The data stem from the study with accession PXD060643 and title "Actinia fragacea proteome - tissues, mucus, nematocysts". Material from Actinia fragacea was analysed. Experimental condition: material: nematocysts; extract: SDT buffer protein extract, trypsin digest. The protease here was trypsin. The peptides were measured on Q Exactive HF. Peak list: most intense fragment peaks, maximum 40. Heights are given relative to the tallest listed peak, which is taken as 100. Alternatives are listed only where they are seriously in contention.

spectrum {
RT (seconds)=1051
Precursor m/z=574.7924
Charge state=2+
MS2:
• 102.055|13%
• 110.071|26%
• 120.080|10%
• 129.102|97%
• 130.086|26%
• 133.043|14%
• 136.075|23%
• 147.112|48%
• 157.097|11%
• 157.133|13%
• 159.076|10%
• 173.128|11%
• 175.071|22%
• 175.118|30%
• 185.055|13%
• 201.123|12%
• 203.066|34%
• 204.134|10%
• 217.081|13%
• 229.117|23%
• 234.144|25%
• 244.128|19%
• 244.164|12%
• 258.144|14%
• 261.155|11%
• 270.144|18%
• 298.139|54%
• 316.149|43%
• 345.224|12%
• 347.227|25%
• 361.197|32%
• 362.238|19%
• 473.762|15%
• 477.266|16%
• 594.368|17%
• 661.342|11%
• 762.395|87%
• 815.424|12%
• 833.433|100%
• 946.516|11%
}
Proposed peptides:
1. DSLAGEVDKSK: confident, 99%
Modified residues: none | Calculated mass: 1147.5721 Da | Explained intensity: 69% | Backbone bonds with an ion: 7 of 10 | Source protein: Switch-associated protein 70-like (LOC116303334, A0A6P8IQN5) | Observed mass: 1147.570 Da
Fragment matches:
imm. E 102.06
y1-H2O 129.10
y1-NH3 130.09
y1 147.11
int SL-CO 173.13
a2 175.07
b2-H2O 185.06
int SL 201.12
b2 203.07
int EV 229.12
y2 234.14
int DK 244.13
b3-H2O 298.14
b3 316.15
y3 362.24
y9^2+ 473.76
y4 477.27
y7 762.40
y8-H2O 815.42
y8 833.43
y9 946.52